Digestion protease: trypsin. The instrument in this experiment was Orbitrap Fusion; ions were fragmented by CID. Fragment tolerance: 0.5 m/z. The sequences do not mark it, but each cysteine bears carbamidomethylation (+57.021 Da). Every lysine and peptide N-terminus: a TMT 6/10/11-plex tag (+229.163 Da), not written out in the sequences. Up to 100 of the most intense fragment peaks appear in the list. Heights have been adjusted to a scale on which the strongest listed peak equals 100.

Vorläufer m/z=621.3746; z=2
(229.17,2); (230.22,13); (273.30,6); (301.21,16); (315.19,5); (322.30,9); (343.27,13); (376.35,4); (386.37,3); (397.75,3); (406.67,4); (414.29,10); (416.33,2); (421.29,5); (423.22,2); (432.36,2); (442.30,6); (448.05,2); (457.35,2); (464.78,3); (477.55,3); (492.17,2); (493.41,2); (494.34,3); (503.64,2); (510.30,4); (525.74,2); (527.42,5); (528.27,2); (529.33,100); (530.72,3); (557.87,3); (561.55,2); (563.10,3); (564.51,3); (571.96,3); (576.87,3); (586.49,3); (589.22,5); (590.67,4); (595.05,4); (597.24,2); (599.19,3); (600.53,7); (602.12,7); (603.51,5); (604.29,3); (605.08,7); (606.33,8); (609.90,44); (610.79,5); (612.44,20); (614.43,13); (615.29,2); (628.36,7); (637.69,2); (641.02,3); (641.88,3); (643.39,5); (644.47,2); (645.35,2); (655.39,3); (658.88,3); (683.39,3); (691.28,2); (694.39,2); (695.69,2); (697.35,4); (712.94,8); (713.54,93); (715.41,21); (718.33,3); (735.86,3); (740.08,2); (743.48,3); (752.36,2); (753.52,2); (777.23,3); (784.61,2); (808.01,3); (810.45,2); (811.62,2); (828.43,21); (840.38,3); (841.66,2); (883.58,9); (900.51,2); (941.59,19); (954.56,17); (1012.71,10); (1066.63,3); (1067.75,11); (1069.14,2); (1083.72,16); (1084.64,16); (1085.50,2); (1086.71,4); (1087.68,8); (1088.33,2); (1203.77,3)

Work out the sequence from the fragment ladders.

The precursor sits at m/z 621.3746 with charge 2+, so the neutral mass is 1240.735 Da.

Stepping through the y ions from the C-terminus, beginning from water plus a proton (19.018):
y? 527.42: +508.40 = unidentified residues
y? 614.43: +87.01 = S
y? 713.54: +99.11 = V
y? 828.43: +114.89 = D
y? 941.59: +113.16 = L/I
Beyond the last y ion, up to the whole peptide (MH+): 300.15 = A with the terminal +229.16

Series: b; read from: N-terminus; start: a proton (1.007):
b1 301.21: +300.20 = A with the terminal +229.16
b2 414.29: +113.08 = L/I
b3 529.33: +115.04 = D
b4 628.36: +99.03 = V
b5 715.41: +87.05 = S
b7 883.58: +168.17 = a gap that could be A + P
b8 954.56: +70.98 = A
b9 1067.75: +113.19 = L/I
Subtracting water and the last b ion from MH+: 155.98 = R

Together the steps give ALDVS[gap 168.17]ALR, with each open stretch written as its mass. Any L could be I.

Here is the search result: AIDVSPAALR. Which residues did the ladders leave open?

Gap 168.17 -> PA (168.090)
Peptide mass: 1240.734 Da (calculated).

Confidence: 0.99
Peak annotations: b3 at 529.33, y7 at 713.54, b5 at 715.41, y8 at 828.43, precursor-H2O^2 at 612.44, y9 at 941.59, b8 at 954.56, b1 at 301.21, y6 at 614.43, b9 at 1067.75, b2 at 414.29, b7 at 883.58, b4 at 628.36, a1 at 273.30, y5 at 527.42, b5-H2O at 697.35, y5-NH3 at 510.30, a2 at 386.37, y6+i at 615.29, y5+i at 528.27, y8-H2O at 810.45